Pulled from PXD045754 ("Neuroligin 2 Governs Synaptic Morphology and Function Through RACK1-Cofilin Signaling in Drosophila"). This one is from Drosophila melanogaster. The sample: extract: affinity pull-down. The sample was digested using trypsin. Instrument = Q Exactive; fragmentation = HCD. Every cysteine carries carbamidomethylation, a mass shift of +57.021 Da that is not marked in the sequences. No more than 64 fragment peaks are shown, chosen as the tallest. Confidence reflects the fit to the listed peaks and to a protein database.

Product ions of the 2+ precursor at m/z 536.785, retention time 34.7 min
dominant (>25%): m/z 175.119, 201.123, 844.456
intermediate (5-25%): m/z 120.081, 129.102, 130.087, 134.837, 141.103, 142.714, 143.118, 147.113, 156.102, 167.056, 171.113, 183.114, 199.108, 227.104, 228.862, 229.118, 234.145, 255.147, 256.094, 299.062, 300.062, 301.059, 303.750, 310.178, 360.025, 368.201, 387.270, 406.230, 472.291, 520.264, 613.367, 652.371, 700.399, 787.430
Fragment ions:
175.119,y(1)
387.270,y(3)
613.367,y(5)
700.399,y(6)
787.430,y(7)
844.456,y(8)
229.118,b(2)
201.123,a(2)
143.118,internal IG-CO
171.113,internal IG
199.108,internal PE-CO
227.104,internal PE
Proposed sequence: DIGSSPELVR
Confidence: firm, 99%
Matched intensity: 48%; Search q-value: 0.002; Precursor neutral mass: 1071.555 Da; Order not shown by the fragments: D1-I2, P6-E7, L8-V9